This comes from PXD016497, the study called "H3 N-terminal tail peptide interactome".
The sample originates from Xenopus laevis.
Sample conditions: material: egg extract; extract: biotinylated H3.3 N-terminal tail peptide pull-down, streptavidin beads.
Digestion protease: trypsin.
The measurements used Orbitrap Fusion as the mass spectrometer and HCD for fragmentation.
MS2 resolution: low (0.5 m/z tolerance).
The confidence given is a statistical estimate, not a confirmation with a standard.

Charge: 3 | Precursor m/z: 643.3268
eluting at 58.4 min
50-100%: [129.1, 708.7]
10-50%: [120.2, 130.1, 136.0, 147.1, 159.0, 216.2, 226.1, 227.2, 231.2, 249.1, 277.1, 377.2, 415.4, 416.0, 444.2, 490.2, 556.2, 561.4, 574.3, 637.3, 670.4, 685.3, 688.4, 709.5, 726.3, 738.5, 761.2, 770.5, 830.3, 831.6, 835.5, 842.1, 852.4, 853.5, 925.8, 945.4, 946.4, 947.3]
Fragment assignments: {"y1 +K": 147.1, "y3 +TE": 377.2, "y4 +I": 490.2, "y5 +F": 637.3, "y6 +T": 738.5, "y7 +N": 852.4, "y12(2+)": 726.3, "b2 +EF": 277.1, "y1-18": 129.1, "b7-18": 830.3, "b8-18": 945.4, "a2": 249.1, "immonium F": 120.2, "y7+i": 853.5}
Assignment: EFLSKDQDINTFITEK (0.99)
Modified residues: none
Error: +0.6 ppm
Cleavages seen: 8 of 15
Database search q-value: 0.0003